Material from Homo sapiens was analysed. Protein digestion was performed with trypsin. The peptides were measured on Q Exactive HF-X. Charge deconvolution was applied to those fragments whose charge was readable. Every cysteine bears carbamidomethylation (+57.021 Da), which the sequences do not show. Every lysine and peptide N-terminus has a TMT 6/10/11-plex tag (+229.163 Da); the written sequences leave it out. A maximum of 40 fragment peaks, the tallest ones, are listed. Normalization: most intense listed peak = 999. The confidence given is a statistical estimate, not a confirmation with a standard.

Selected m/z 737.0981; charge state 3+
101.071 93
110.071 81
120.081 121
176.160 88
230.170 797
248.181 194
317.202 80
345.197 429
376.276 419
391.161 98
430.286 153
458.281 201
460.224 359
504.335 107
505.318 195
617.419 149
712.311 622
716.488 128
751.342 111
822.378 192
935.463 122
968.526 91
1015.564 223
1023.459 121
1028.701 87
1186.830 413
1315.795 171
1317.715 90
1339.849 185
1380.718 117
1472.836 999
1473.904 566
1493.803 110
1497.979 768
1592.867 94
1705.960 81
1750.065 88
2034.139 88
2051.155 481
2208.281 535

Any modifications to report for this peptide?
No, nothing to report.

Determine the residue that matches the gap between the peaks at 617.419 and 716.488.
Subtraction gives 99.069, which matches the residue mass of valine (V) (99.068).

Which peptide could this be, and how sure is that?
{"DDHDPVDKIVLQK": "confident, 99%"}

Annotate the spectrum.
intact tag (230.170), y(9)+ (1497.979), b(4)+ (712.311), b(1)+ (345.197), y(1)+ (376.276), y(6)+ (1186.830), b(2)+ (460.224), y(3)+ (617.419), y(4)+ (716.488), b(7)+ (1023.459), b(8)+ (1380.718), b(9)+ (1493.803), y(2)+ (504.335), b(10)+ (1592.867), imm Q (101.071), y(11)+ (1750.065), b(11)+ (1705.960), imm H (110.071), a(1)+ (317.202)

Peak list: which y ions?
y1, y2, y3, y4, y6, y9 and y11.

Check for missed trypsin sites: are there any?
1: after K8.

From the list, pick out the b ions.
b1, b2, b4, b7, b8, b9, b10 and b11.